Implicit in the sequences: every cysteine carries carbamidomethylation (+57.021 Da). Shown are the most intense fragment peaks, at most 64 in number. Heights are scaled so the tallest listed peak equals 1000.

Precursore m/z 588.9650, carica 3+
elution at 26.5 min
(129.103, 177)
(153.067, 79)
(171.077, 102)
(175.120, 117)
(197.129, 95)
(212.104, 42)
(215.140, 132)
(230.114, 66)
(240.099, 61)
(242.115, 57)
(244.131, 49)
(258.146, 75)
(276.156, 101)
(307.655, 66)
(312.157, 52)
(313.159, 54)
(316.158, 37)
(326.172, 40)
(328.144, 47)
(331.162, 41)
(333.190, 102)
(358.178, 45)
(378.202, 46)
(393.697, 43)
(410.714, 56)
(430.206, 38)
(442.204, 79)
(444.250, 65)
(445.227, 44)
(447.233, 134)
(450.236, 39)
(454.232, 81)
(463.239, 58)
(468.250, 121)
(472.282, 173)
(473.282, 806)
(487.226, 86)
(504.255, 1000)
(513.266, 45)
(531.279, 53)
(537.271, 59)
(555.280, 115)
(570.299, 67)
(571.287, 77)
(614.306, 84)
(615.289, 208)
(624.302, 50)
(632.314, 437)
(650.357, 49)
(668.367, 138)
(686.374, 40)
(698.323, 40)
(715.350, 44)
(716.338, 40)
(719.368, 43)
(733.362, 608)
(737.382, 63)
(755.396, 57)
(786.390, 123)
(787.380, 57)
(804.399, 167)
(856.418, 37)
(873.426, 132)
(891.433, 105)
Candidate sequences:
1. EIKDSLSTSATQGNGTR [near certain, 99%]
PTMs: none
Formula: C70H121N23O30
Theoretical neutral mass: 1763.8650 Da
Precursor error: +4.6 ppm
Cleavages seen: 9 of 16
Protein match: Leucine-rich repeat-containing protein 36 (LRRC36, Q1X8D7)
Position in protein: 206-222
Measured neutral mass: 1763.873 Da
Residues the ladder does not order: E1-L6, S7-T8, G15-T16
Annotation: 175.120 [y1], 212.104 [int TQ-H2O], 215.140 [a2], 230.114 [int TQ], 244.131 [int KD], 307.655 [y6-H2O++], 331.162 [int KDS], 333.190 [y3], 358.178 [y7-H2O++], 378.202 [b7-H2O++], 393.697 [y8-H2O++], 430.206 [y4-NH3], 444.250 [int IKDS], 447.233 [y4], 468.250 [b4-H2O], 487.226 [y5-NH3], 504.255 [y5], 555.280 [b5-H2O], 614.306 [y6-H2O], 615.289 [y6-NH3], 632.314 [y6], 668.367 [b6-H2O], 686.374 [b6], 715.350 [y7-H2O], 716.338 [y7-NH3], 733.362 [y7], 755.396 [b7-H2O], 786.390 [y8-H2O], 787.380 [y8-NH3], 804.399 [y8], 873.426 [y9-H2O], 891.433 [y9]

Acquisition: The sample was taken from Homo sapiens. Peptides were generated by digestion with trypsin. MS2 fragmentation method: HCD.